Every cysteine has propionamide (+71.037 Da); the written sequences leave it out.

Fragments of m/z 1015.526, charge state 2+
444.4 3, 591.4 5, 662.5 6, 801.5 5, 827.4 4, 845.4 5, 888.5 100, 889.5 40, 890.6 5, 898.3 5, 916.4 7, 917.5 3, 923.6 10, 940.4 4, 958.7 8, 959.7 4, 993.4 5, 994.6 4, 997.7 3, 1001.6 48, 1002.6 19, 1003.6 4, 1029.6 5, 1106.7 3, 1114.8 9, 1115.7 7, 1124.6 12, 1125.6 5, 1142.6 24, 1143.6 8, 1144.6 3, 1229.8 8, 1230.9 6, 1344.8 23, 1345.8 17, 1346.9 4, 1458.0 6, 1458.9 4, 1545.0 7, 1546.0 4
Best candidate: LAN(deam)GESIDDILPEAFAVVR
Reliability: 90%
Modified residues: deamidation on N3
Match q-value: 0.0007
Protein match: Protein translocase subunit SecA 1 (secA1, Q18CN0)
Protein positions: 52-70
Precursor neutral mass: 2029.037 Da
Residues whose order the peaks leave open: L1-A2, N3-E5, P12-E13, A16-R19
Peak assignments:
m/z 444.4: y4
m/z 591.4: y5
m/z 662.5: y6
m/z 801.5: b8
m/z 888.5: y8
m/z 889.5: y8+i
m/z 898.3: b9-18
m/z 916.4: b9
m/z 917.5: b9+i
m/z 923.6: y17(2+)
m/z 1001.6: y9
m/z 1002.6: y9+i
m/z 1029.6: b10
m/z 1114.8: y10
m/z 1115.7: y10+i
m/z 1124.6: b11-18
m/z 1142.6: b11
m/z 1143.6: b11+i
m/z 1229.8: y11
m/z 1230.9: y11+i
m/z 1344.8: y12
m/z 1345.8: y12+i
m/z 1458.0: y13
m/z 1458.9: y13+i
m/z 1545.0: y14
m/z 1546.0: y14+i

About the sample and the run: The material is from Clostridioides difficile 630. Sample details: strain: 630Δerm; material: cells; extract: cytosolic protein fraction; medium: brain heart infusion (BHI) complex medium; time: late exponential phase; internal standard: 15N-labelled cells grown on 15N-CDCM. The peptides come from proteins digested with trypsin. Spectra from LTQ Orbitrap Velos, fragmentation method CID. Fragments were measured at unit resolution, so match them within 0.5 m/z.